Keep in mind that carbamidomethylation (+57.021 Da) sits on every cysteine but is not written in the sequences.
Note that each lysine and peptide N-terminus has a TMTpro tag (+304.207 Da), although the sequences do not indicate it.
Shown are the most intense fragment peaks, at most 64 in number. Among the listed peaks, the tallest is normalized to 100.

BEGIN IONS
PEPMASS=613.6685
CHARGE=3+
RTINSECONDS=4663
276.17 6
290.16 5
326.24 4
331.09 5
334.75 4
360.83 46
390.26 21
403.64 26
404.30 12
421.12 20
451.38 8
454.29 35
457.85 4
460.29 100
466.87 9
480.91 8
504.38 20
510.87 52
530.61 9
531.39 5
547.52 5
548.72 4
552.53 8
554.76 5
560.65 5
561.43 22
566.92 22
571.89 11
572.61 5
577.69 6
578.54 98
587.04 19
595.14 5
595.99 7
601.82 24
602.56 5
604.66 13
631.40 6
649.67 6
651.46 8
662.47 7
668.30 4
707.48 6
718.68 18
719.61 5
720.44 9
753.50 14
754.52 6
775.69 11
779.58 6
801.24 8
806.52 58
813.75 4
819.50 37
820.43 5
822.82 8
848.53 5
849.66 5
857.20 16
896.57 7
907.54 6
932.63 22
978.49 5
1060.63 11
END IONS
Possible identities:
  AQFQQLTSDLLDR, probability 99%
Molecular formula: C74[13C]7H132N20[15N]2O26
Theoretical neutral mass: 1837.9859 Da
Taxon: Streptomyces venezuelae
Neutral mass: 1837.984 Da
Fragment assignments:
y2: 290.16
b4²⁺: 390.26
y8²⁺: 466.87
b2: 504.38
b6²⁺: 510.87
b7-H2O²⁺: 552.53
b7²⁺: 561.43
y10²⁺: 595.14
y5: 631.40
b3: 651.46
b9²⁺: 662.47
b11²⁺: 775.69
b4: 779.58
y7: 819.50
y7+i: 820.43
b5: 907.54
y8: 932.63
y9: 1060.63

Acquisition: Source species: Streptomyces venezuelae. Proteins were cut into peptides with trypsin. Instrument: Orbitrap Eclipse (fragmentation by CID). MS2 resolution: low (0.5 m/z tolerance).